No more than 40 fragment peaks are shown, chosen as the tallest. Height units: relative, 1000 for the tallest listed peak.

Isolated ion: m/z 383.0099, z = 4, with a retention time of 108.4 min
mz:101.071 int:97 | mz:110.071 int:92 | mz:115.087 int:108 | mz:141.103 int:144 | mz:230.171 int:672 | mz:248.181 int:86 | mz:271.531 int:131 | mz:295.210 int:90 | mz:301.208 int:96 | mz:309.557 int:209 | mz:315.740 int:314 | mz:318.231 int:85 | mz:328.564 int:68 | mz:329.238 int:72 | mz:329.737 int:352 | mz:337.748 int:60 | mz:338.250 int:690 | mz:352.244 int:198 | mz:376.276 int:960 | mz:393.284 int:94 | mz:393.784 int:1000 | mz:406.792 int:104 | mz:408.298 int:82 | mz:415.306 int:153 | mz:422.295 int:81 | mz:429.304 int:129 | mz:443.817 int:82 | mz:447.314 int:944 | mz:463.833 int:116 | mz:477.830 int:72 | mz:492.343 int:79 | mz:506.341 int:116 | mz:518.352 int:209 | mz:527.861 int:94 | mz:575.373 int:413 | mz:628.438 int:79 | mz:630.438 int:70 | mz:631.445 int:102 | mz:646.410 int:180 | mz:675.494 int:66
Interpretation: AK[+229.1629]K[+229.1629]PAGAAK[+229.1629]
Certainty: very high
Precursor mass error: +2.3 ppm | Neutral mass: 1528.010 Da
Labelled peaks: y1 at 376.276 | y2 at 447.314 | y3 at 518.352 | y4 at 575.373 | y5 at 646.410 | b2 at 429.304 | b3^2 at 393.784 | b4^3 at 295.210 | b5^2 at 477.830 | b6^2 at 506.341 | tag ion at 230.171

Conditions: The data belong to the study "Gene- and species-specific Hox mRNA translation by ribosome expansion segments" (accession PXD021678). The sample was sourced from Mus musculus. Proteins were proteolysed with trypsin. Which instrument and fragmentation? LTQ Orbitrap Elite and HCD.